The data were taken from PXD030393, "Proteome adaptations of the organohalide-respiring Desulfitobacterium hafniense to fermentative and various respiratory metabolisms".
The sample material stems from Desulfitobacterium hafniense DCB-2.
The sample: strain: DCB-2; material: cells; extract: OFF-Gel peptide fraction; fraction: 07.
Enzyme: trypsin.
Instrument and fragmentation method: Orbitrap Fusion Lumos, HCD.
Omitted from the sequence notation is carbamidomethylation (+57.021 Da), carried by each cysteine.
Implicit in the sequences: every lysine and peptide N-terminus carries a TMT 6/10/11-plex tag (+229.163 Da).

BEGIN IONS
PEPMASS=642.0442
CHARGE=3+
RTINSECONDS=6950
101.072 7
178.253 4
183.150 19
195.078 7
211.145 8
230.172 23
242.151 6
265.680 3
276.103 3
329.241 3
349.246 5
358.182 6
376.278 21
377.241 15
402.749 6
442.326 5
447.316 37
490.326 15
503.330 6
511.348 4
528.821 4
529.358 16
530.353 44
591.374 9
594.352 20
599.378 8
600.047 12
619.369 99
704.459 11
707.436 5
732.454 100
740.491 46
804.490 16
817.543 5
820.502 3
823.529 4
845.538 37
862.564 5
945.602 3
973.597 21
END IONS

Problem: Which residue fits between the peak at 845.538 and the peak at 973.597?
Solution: For a gap of 128.059, the match is glutamine (Q), with residue mass 128.059.

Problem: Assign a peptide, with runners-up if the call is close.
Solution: FLEIIQM[Oxidation]PLM[Oxidation]AK
P(correct): 99%

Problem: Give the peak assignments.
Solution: 376.28: y1; 447.32: y2; 594.35: y3; 707.44: y4; 804.49: y5; 402.75: y5++; 377.24: b1; 490.33: b2; 619.37: b3; 732.45: b4; 845.54: b5; 973.60: b6; 530.35: y3-CH4SO; 740.49: y5-CH4SO; 349.25: a1; 591.37: a3; 704.46: a4; 817.54: a5; 945.60: a6; 183.15: int PL-CO; 211.15: int PL; 242.15: int IQ; 276.10: int QM[Oxidation]; 358.18: int M[Oxidation]PL; 101.07: immonium Q; 230.17: cleaved tag

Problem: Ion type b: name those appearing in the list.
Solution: b1, b2, b3, b4, b5 and b6.